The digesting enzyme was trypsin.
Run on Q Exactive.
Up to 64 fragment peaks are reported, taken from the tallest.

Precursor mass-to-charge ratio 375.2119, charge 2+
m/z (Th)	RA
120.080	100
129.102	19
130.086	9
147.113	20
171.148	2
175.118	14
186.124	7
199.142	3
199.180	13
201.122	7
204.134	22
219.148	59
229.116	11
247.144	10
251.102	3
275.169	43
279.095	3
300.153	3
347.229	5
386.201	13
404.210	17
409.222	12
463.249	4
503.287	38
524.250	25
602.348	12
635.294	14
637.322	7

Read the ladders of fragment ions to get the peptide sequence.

The uncharged mass of the precursor at m/z 375.2119 (2+) is 748.409 Da.

y ions: C-terminus first, starting mass water plus a proton (19.018):
y1 147.113: +128.095 = K
y2 204.134: +57.021 = G
y3 275.169: +71.035 = A
y4 404.210: +129.041 = E
y5 503.287: +99.077 = V
y6 602.348: +99.061 = V
Difference between MH+ and the last y ion: 147.07 = F

matched_peptide = FVVEAGK; calculated_mass = 748.412 Da.

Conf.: confident
Fragment ions: 120.080 F immonium, 129.102 y1-18, 130.086 y1-17, 147.113 y1, 171.148 internal VV-28, 186.124 y2-18, 199.142 internal VV, 201.122 internal VE-28, 204.134 y2, 219.148 a2, 229.116 internal VE, 247.144 b2, 275.169 y3, 300.153 internal VEA, 386.201 y4-18, 404.210 y4, 503.287 y5, 602.348 y6